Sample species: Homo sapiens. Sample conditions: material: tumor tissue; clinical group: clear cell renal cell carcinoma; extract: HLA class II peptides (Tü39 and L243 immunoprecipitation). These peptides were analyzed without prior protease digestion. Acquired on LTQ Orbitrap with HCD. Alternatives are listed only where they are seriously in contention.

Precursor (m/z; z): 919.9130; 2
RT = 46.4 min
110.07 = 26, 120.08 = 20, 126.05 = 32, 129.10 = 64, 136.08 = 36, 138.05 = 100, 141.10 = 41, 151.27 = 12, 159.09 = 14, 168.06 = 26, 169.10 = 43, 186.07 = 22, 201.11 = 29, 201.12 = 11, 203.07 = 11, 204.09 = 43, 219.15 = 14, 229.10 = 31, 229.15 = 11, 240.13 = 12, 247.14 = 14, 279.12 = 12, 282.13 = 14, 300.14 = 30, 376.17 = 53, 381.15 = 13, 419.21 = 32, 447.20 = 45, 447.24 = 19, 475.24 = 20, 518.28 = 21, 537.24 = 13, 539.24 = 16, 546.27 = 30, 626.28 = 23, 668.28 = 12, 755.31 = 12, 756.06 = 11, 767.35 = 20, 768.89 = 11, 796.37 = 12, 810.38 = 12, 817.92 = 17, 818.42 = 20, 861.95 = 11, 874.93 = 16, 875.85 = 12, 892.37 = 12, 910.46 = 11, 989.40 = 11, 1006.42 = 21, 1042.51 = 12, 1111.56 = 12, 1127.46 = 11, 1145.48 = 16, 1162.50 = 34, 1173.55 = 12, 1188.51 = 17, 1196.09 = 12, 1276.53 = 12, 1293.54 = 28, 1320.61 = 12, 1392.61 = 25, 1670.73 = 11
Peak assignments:
| m/z | ion |
|---|---|
| 110.07 | imm H |
| 120.08 | imm F |
| 136.08 | imm Y |
| 141.10 | a2 |
| 169.10 | b2 |
| 203.07 | y2-NH3 |
| 282.13 | b3-H2O |
| 300.14 | b3 |
| 376.17 | internal PMF |
| 381.15 | internal NHE |
| 419.21 | a4 |
| 447.20 | b4 |
| 475.24 | internal PMFV |
| 518.28 | a5 |
| 546.27 | b5 |
| 626.28 | y5 |
| 755.31 | y6 |
| 892.37 | y7 |
| 1006.42 | y8 |
| 1145.48 | y10-NH3 |
| 1162.50 | y10 |
| 1276.53 | y11-NH3 |
| 1293.54 | y11 |
| 1392.61 | y12 |
| 1670.73 | y14 |
Possible identities:
* APMFVMGVNHEKYDNS (high, 99%)
PTMs: none; Elemental formula: C80H119N21O25S2; Bond coverage: 9 of 15; Taxon: Homo sapiens; Measured neutral mass: 1837.811 Da